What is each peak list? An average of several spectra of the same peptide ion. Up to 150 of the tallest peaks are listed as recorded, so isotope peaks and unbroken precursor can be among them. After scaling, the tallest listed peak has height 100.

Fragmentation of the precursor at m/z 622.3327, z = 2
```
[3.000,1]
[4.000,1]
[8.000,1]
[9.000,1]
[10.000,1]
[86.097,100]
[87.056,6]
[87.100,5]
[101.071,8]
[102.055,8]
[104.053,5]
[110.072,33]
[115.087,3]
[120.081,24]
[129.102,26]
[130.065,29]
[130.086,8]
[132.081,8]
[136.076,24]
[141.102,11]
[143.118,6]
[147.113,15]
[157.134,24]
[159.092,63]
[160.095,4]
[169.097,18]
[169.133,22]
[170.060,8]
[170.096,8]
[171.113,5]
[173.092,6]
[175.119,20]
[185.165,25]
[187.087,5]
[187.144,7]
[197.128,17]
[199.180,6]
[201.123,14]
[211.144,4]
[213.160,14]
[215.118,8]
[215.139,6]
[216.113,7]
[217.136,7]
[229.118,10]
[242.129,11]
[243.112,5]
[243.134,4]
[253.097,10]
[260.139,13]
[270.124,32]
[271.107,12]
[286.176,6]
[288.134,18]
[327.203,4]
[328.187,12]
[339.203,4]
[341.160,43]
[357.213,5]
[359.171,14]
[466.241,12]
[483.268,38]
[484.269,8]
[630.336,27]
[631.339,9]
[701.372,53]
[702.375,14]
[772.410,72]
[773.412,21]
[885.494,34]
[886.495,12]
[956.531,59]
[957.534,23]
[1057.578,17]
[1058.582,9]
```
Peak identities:
ion	m/z
y1 +R	175.12
y5	483.27
y6 +F	630.34
y7 +A	701.37
y8 +A	772.41
y9 +L	885.49
y10 +A	956.53
y11 +T	1057.58
b2 +WT	288.13
b3 +A	359.17
y5-17	466.24
b2-18	270.12
b3-18	341.16
a2	260.14
int. TA	173.09
int. TAL	286.18
int. ALAA	327.20
int. TALA	357.21
immonium L/I	86.10
immonium F	120.08
immonium W	159.09
immonium L/I iso1	87.10
immonium W iso1	160.10
y5 iso1	484.27
y6 iso1	631.34
y7 iso1	702.38
y8 iso1	773.41
y9 iso1	886.50
y10 iso1	957.53
y11 iso1	1058.58
Best match: WTALAAFPGGPR
Probability correct: 99%
Close rivals: none found
Calculated monoisotopic mass: 1242.6509 Da; Matched intensity: 62%; Bond coverage: 8 of 11; From protein: N-acetylneuraminate epimerase (nanM, P39371); Protein positions: 64-75; Stretches of unproven order: P8-P11

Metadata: Taxon: Escherichia coli. Acquired with HCD fragmentation.